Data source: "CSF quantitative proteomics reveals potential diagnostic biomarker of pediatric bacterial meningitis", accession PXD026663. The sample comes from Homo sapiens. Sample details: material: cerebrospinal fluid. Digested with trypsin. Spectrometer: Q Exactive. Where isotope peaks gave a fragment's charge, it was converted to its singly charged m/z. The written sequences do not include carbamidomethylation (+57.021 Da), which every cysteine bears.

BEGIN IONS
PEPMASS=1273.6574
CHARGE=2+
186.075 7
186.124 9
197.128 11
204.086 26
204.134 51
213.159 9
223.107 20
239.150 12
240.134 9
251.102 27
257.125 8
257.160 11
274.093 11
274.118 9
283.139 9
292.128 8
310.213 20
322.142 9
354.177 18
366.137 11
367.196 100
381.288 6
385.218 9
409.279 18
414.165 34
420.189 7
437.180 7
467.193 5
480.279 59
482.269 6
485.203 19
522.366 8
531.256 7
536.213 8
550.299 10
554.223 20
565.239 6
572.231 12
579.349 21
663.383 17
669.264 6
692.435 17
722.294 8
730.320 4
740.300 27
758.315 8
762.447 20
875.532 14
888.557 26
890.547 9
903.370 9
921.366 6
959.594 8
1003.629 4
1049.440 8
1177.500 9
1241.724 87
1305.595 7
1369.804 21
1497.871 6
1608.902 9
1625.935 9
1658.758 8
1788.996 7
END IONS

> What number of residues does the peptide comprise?
22 residues long.

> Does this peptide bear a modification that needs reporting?
No.

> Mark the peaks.
204.134  y2 +GK
367.196  y3 +Y
480.279  y4 +I
579.349  y5 +V
692.435  y6 +L
888.557  y8 +PV
959.594  y9 +A
1241.724  y12 +PGQ
1369.804  y13 +K
1497.871  y14 +Q
1625.935  y15 +Q
1788.996  y16 +Y
251.102  b2 +SY
414.165  b3 +Y
485.203  b4 +A
572.231  b5 +S
758.315  b6 +W
921.366  b7 +Y
1049.440  b8 +Q
1177.500  b9 +Q
1305.595  b10 +K
1658.758  b14
186.124  y2-H2O
1608.902  y15-NH3
467.193  b4-H2O
554.223  b5-H2O
740.300  b6-H2O
903.370  b7-H2O
223.107  a2
730.320  a6
197.128  PV internal
213.159  VL internal
257.125  QQ internal
257.160  QK internal
274.118  SW internal
283.139  PGQ internal
292.128  YQ internal
310.213  PVL internal
322.142  YAS internal
354.177  PGQA internal
385.218  QQK internal
409.279  PVLV internal
420.189  YQQ internal
437.180  SWY internal
482.269  QQKP internal
522.366  PVLVI internal
550.299  PGQAPV internal
565.239  SWYQ internal

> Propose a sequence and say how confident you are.
SYYASWYQQKPGQAPVLVIYGK
Match confidence: 99%

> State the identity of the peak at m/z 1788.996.
For m/z 1788.996, the assignment is y16: the last 16 residues (YQQKPGQAPVLVIYGK), charge 1+.

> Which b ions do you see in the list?
b2, b3, b4, b5, b6, b7, b8, b9, b10 and b14.